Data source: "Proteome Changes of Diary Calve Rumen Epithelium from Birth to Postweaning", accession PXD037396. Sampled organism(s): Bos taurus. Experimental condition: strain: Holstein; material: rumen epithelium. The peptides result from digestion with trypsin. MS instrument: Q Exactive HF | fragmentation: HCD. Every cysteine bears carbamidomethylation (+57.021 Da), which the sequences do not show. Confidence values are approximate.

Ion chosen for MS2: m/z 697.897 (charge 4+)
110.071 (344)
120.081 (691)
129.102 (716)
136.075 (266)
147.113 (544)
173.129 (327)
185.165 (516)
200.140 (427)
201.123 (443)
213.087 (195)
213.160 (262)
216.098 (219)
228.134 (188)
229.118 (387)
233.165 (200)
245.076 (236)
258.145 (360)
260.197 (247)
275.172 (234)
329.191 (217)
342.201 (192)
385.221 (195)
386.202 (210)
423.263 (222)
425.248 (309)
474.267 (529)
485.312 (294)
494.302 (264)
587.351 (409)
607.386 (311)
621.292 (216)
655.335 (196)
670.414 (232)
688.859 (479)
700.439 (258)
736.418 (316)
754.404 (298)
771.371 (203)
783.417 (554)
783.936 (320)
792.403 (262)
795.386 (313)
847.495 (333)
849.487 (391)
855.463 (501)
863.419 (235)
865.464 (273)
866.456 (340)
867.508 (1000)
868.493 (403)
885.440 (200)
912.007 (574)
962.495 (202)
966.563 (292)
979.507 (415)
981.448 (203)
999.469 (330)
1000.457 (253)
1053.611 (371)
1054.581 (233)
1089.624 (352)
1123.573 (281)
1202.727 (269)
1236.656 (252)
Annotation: 129.102: y1-H2O, 120.081: imm(F), 912.007: y16²⁺, 147.113: y1, 474.267: y4, 185.165: a2, 855.463: y15²⁺, 587.351: y5, 849.487: b8-H2O, 258.145: y2-NH3, 1089.624: y9, 110.071: imm(H), 425.248: b8-H2O²⁺, 966.563: b9, 213.160: b2, 700.439: y6, 275.172: y2, 386.202: y3-NH3, 385.221: y3-H2O
Peptide matches:
  VLKPDLNSVLGSPEHLELFLLAQQK [almost certain]
Modified residues: none
Molecular formula: C128H210N32O37
Protein match: MYB binding protein 1a (MYBBP1A, E1BKX3)
Protein's organism: Bos taurus
Neutral mass: 2787.559 Da